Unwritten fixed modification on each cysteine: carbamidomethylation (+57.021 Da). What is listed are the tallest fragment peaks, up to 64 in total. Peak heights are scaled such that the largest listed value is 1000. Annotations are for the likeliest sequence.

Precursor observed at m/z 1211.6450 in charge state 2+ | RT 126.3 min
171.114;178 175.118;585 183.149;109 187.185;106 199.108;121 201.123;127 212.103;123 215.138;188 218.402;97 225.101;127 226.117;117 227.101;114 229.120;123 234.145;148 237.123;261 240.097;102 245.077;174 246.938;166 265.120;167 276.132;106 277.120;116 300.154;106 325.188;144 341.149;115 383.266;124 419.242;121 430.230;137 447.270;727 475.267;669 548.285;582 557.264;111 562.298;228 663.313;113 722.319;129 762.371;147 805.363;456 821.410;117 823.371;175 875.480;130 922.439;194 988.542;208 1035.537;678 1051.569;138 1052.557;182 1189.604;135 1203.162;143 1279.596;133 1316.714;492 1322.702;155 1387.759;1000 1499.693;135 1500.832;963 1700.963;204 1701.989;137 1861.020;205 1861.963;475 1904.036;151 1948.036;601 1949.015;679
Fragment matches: 175.12 [y1], 419.24 [y3], 548.29 [y4], 663.31 [y5], 762.37 [y6], 875.48 [y7], 988.54 [y8], 1316.71 [y11], 1387.76 [y12], 1500.83 [y13], 1700.96 [y15], 1861.02 [y16], 1948.04 [y17], 475.27 [b4], 562.30 [b5], 722.32 [b6], 823.37 [b7], 922.44 [b8], 1035.54 [b9], 805.36 [b7-18], 1189.60 [b11-18], 447.27 [a4], 201.12 [internal TV], 245.08 [internal DE]
Potential peptides: {"[Gln->pyro-Glu]-QLLHSCTVIATNILLVDEIMR": "99%"}
PTMs: cyclisation to pyroglutamate on the N-terminus
Error: -0.2 ppm
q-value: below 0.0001
Measured neutral mass: 2421.275 Da
Residues whose order the peaks leave open: Q1-H4, T11-I13, I19-M20

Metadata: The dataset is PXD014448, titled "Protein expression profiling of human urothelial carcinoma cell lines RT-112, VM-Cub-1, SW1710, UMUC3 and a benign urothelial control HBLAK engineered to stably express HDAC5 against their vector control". Material from Homo sapiens was analysed. The study examines how stable lentiviral overexpression of HDAC5 changes the proteome of four urothelial carcinoma cell lines (RT112, VM-Cub-1, SW1710, UM-UC-3), each compared with its vector-only control. A benign immortalized urothelial cell line (HBLAK) with vector only was included as a non-cancerous reference. Recorded for this sample: strain: UM-UC-3; material: cultured cells; genotype: HDAC5 overexpression (lentiviral); health: urothelial carcinoma; medium: DMEM GlutaMAX with 10% fetal calf serum. Proteolysis was carried out with trypsin. Acquisition details: instrument Q Exactive, fragmentation HCD.